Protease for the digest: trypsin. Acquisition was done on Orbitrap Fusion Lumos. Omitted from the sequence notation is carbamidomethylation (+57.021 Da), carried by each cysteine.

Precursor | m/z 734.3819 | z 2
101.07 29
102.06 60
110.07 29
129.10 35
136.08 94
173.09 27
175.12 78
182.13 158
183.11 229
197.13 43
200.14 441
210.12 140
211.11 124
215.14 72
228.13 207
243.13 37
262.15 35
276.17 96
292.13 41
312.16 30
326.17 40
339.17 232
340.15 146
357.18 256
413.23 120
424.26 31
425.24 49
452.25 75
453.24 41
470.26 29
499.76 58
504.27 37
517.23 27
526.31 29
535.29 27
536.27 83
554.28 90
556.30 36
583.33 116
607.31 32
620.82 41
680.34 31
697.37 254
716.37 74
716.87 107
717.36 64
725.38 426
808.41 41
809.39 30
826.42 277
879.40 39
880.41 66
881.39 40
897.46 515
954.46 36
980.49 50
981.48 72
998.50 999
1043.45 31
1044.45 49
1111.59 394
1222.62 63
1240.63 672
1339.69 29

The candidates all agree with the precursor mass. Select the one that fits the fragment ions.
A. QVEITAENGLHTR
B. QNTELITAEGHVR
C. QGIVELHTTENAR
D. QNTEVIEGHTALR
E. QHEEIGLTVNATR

A fits best.

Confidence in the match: 0.99
Peak labels: 101.07 is a1, 102.06 is Imm-E, 110.07 is Imm-H, 173.09 is int. TA, 175.12 is y1, 197.13 is int. IT-H2O, 200.14 is a2, 210.12 is b2-H2O, 211.11 is b2-NH3, 215.14 is int. IT, 228.13 is b2, 243.13 is int. EI, 276.17 is y2, 339.17 is b3-H2O, 340.15 is b3-NH3, 357.18 is b3, 413.23 is y3, 452.25 is b4-H2O, 453.24 is b4-NH3, 470.26 is b4, 499.76 is y9^2, 526.31 is y4, 554.28 is b5-NH3, 556.30 is y10^2, 583.33 is y5, 620.82 is y11^2, 680.34 is y6-NH3, 697.37 is y6, 725.38 is parent-H2O^2, 808.41 is y7-H2O, 809.39 is y7-NH3, 826.42 is y7, 897.46 is y8, 980.49 is y9-H2O, 981.48 is y9-NH3, 998.50 is y9, 1111.59 is y10, 1222.62 is y11-H2O, 1240.63 is y11, 1339.69 is y12